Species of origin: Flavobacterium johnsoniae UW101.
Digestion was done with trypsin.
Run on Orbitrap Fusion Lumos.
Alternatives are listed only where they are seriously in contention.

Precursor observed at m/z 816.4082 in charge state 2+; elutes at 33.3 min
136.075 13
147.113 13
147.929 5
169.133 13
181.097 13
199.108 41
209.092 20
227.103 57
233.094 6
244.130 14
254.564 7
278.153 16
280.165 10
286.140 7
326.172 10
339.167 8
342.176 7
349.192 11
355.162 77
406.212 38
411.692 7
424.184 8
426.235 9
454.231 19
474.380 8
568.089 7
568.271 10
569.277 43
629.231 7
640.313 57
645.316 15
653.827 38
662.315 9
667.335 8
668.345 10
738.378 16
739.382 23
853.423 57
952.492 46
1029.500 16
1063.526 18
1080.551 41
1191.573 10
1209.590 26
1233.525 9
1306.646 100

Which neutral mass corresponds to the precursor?
In daltons, 1630.802, from (m/z − 1.00728) × 2.

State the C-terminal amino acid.
Residue: lysine (K).

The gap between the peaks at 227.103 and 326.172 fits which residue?
A residue mass of 99.068, that of valine (V), matches the observed gap of 99.069.

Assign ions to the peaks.
m/z 147.113: y1
m/z 278.153: y2
m/z 349.192: y3
m/z 406.212: y4
m/z 569.277: y5
m/z 640.313: y6
m/z 739.382: y7
m/z 853.423: y8
m/z 952.492: y9
m/z 1080.551: y10
m/z 1209.590: y11
m/z 1306.646: y12
m/z 653.827: y12^2
m/z 227.103: b2
m/z 326.172: b3
m/z 1191.573: y11-H2O
m/z 645.316: y12-NH3^2
m/z 209.092: b2-H2O
m/z 662.315: b6-H2O
m/z 199.108: a2
m/z 342.176: QVN internal
m/z 355.162: PEQ internal
m/z 454.231: VPEQ internal
m/z 568.271: PEQVN internal
m/z 136.075: immonium Y

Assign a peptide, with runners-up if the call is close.
EPVPEQVNVAYGAMK
P(correct): 99%

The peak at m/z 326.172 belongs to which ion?
The signal at m/z 326.172 corresponds to b3, namely the first 3 residues (EPV), charge 1+.